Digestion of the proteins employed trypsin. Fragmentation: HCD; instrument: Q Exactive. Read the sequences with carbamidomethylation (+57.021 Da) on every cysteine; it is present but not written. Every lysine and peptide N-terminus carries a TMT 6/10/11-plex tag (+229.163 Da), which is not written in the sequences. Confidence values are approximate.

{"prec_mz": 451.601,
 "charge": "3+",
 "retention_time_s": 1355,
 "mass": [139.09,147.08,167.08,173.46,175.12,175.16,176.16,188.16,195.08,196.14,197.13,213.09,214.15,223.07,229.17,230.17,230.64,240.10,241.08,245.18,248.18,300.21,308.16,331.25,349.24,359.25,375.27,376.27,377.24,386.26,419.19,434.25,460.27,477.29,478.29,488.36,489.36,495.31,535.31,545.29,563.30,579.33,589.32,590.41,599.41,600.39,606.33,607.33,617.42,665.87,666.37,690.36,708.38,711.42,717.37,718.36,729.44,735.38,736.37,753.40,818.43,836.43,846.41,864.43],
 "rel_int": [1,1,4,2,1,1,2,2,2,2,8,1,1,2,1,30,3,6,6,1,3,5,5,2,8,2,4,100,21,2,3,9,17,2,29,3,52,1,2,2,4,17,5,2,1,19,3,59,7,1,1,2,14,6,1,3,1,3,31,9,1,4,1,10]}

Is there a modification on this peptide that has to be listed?
None.

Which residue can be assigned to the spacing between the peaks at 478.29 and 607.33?
Delta = 129.04; match: glutamate (E) (residue mass 129.04).

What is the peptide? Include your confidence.
FTEEQLK [0.90]

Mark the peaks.
ion	m/z
y1	376.27
y2	489.36
y2 2+	245.18
y3	617.42
b1	377.24
b2	478.29
b3	607.33
b4	736.37
b5	864.43
y1-NH3	359.25
y3-H2O	599.41
y3-NH3	600.39
b2-H2O	460.27
b3-H2O	589.32
b4-H2O	718.36
b5-H2O	846.41
a1	349.24
a3	579.33
a4	708.38
a5	836.43
cleaved tag	230.17